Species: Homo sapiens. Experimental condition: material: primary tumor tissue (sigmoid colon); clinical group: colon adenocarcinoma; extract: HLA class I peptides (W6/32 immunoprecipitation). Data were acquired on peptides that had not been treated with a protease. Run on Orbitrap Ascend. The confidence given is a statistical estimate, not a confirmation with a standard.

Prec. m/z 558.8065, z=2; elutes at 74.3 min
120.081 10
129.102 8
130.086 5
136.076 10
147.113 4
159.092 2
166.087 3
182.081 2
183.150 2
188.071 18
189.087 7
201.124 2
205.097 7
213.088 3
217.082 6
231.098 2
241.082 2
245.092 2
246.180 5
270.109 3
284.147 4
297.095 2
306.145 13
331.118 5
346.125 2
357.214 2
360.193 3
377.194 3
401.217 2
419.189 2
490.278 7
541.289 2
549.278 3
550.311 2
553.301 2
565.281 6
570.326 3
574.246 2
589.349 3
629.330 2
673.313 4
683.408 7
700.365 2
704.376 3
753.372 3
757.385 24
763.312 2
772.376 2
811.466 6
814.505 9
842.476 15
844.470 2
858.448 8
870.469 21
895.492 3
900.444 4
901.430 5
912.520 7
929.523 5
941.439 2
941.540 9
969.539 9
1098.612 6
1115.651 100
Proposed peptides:
- KEVVNIQTW (90%)
Modified residues: none | Chemical formula: C51H81N13O15 | Monoisotopic mass: 1115.5975 Da | Precursor error: +0.8 ppm | Intensity explained: 12% | Backbone bonds with an ion: 5 of 8 | Species: Homo sapiens | Neutral mass: 1115.598 Da | Order not fixed by the main ion series: K1-V3, V4-N5
Peak assignments:
205.097	y1
306.145	y2
357.214	b3
570.326	b5
683.408	b6
811.466	b7
912.520	b8
553.301	b5-17
895.492	b8-17
159.092	imm W